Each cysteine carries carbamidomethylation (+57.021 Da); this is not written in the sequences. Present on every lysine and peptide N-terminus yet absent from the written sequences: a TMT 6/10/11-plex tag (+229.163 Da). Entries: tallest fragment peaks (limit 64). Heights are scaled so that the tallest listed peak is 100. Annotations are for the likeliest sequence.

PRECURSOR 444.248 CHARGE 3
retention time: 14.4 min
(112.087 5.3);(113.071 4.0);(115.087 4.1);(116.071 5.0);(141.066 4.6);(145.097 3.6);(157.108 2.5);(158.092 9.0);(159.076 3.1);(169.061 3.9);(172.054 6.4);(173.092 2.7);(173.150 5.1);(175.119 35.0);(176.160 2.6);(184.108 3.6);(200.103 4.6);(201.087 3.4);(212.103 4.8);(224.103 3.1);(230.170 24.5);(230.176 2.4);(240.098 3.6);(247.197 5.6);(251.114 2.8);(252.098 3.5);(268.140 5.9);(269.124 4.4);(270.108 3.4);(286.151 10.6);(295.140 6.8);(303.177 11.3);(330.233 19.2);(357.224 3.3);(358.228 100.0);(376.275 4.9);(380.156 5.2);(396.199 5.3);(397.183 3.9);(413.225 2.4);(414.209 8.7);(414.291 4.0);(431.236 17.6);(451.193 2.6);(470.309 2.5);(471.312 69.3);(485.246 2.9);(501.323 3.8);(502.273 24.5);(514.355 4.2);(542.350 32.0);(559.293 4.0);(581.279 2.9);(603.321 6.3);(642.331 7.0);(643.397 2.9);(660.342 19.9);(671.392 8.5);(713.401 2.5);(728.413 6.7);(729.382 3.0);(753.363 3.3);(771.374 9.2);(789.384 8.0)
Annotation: immonium R-NH3 at 112.087, int GT-H2O at 141.066, int TA-CO at 145.097, y1-H2O at 157.108, y1-NH3 at 158.092, int GT at 159.076, int TA at 173.092, y1 at 175.119, int AQ at 200.103, int AE at 201.087, whole tag at 230.170, y2-NH3 at 286.151, y2 at 303.177, a1 at 330.233, b1 at 358.228, y3-H2O at 413.225, y3-NH3 at 414.209, y3 at 431.236, b2 at 471.312, y4-NH3 at 485.246, y4 at 502.273, a3 at 514.355, b3 at 542.350, y5 at 603.321, y6-H2O at 642.331, a4 at 643.397, y6 at 660.342, b4 at 671.392, b5 at 728.413, y7-H2O at 771.374, y7 at 789.384
Candidate sequences:
* QLAEGTAQQR: secure
Bond coverage: 9 of 9
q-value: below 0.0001
Taxon: Homo sapiens
Neutral mass: 1329.722 Da

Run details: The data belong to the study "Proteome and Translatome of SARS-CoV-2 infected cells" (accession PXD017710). Biological source: Homo sapiens. Digest: trypsin. The mass spectrometer used was Q Exactive HF, with HCD as the fragmentation method.